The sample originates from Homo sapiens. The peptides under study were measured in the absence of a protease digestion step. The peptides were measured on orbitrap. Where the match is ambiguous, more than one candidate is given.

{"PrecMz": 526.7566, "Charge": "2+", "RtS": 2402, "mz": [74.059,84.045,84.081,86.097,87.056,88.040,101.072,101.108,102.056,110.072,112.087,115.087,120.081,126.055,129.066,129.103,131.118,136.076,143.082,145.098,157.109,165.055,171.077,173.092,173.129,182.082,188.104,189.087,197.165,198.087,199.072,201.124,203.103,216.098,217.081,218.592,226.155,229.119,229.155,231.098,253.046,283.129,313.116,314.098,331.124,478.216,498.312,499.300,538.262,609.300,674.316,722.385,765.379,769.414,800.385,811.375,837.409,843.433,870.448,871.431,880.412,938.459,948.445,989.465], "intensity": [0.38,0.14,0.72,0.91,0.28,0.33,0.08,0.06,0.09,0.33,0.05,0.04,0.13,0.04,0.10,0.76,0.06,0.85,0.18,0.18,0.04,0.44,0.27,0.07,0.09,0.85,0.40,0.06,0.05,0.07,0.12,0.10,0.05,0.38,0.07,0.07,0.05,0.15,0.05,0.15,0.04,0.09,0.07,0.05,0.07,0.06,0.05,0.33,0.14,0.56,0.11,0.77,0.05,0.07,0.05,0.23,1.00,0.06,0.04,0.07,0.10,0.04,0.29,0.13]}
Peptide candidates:
- NTDLAREAY: very high, 99%
PTMs: none
Theoretical neutral mass: 1051.4934 Da
Mass error: +4.9 ppm
Explained intensity: 59%
Protein: Dynein axonemal heavy chain 2 (DNAH2, Q9P225)
Residues: 3599-3607
Precursor neutral mass: 1051.499 Da
Fragment matches:
  74.059 T immonium
  84.045 E-H2O immonium
  86.097 L/I immonium
  87.056 a1
  88.040 D immonium
  102.056 E immonium
  112.087 R-NH3 immonium
  136.076 Y immonium
  182.082 y1
  188.104 a2
  189.087 TD-CO internal
  198.087 b2-H2O
  199.072 b2-NH3
  201.124 DL-CO internal
  216.098 b2
  217.081 TD internal
  229.119 DL internal
  313.116 b3-H2O
  314.098 b3-NH3
  331.124 b3
  538.262 y4
  609.300 y5
  722.385 y6
  800.385 b7
  837.409 y7
  843.433 a8
  871.431 b8
  938.459 y8